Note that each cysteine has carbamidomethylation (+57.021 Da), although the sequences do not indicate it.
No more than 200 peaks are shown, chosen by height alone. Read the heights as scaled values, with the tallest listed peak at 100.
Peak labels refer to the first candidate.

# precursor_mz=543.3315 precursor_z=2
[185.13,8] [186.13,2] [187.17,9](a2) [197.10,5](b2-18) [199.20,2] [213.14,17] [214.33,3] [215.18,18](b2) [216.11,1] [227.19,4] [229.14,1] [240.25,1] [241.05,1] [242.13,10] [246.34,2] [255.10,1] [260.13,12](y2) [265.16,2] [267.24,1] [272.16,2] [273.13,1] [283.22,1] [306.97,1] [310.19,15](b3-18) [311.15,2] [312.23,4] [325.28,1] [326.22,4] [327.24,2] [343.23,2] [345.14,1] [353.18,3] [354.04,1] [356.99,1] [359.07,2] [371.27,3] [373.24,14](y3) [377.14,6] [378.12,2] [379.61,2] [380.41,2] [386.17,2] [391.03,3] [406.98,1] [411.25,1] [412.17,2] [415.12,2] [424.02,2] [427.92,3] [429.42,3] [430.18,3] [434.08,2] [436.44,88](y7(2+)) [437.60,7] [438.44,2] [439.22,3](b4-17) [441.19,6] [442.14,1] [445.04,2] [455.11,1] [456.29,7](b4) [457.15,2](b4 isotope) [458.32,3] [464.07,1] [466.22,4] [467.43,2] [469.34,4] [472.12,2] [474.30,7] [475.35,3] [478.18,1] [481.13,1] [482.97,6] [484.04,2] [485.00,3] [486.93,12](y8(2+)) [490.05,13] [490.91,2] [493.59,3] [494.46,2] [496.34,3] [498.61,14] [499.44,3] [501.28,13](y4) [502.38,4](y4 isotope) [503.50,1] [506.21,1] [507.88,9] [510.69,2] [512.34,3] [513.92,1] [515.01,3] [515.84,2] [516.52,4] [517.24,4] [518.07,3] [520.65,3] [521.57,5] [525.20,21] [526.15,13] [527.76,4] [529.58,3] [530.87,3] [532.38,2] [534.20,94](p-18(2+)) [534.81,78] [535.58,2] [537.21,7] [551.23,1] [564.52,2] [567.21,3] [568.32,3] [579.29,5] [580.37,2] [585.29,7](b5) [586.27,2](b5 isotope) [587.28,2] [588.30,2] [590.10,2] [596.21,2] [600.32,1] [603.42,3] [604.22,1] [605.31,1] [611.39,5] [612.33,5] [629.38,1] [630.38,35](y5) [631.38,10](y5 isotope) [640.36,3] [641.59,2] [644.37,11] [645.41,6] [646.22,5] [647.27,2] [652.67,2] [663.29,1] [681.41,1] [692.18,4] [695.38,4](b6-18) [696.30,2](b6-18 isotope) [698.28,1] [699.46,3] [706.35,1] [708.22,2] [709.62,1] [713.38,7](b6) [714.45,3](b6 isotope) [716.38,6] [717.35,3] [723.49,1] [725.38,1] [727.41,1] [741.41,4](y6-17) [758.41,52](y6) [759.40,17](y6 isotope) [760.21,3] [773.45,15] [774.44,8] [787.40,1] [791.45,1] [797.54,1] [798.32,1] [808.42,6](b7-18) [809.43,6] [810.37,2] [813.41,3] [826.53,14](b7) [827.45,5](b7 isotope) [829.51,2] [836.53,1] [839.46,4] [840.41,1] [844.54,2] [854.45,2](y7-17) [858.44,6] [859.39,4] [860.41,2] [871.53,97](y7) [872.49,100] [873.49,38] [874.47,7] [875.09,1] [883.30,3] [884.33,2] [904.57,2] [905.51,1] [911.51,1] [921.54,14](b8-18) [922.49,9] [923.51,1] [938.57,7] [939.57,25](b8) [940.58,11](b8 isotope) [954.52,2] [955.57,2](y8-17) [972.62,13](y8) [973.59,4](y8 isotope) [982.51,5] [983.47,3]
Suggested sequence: LTLQEQLLK (secure)
PTMs: none | Calculated monoisotopic mass: 1084.6492 Da | Mass error: -0.7 ppm | Matched intensity: 46% | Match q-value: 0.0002 | Source protein: Uncharacterized protein YaiL (yaiL, P51024) | Protein positions: 4-12 | Residues whose order the peaks leave open: none

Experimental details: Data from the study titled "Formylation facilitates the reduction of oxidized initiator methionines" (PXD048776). Sample: Escherichia coli. Conditions of this sample: method: C18 nanoLC, Orbitrap Fusion Lumos, positive mode, DDA CID. Proteins were digested with trypsin. Tandem mass spectra were obtained by CID. Expect fragment mass errors of up to 0.5 m/z.